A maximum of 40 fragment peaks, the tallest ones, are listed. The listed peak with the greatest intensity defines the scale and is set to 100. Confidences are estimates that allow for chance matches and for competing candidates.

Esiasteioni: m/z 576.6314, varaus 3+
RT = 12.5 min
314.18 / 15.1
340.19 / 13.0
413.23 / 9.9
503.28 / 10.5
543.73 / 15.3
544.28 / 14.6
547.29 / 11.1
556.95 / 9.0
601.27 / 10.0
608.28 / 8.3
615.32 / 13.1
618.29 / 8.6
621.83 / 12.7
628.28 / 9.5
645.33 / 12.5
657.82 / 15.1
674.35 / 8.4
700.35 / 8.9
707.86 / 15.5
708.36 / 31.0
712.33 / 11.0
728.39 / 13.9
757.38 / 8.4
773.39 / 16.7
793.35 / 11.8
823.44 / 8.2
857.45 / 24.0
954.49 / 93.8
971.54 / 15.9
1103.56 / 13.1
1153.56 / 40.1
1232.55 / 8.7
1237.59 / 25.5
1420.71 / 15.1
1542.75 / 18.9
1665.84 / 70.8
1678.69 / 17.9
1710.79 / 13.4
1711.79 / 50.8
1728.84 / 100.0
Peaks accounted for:
mz,ion
954.49,y8
857.45,y7
1542.75,y13
707.86,y12++
314.18,b2
544.28,y4
728.39,y6
615.32,y5
340.19,internal-PEI
645.33,internal-PEIAYA
628.28,b5-H2O
757.38,b6-NH3
674.35,b11++
Best candidate: (+57.02)-KQTAC(+57.02)KPEIAYAYK - 45% or K(+57.02)QTAC(+57.02)KPEIAYAYK - 40%
Localization is not certain.
Source protein: Complement C5 (C5, P01031) | Location: 1549-1562 | Protein's organism: Homo sapiens

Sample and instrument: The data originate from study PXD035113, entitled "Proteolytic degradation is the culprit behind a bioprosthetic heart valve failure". Taxon: Homo sapiens. enzyme=trypsin. Instrument of acquisition: maXis.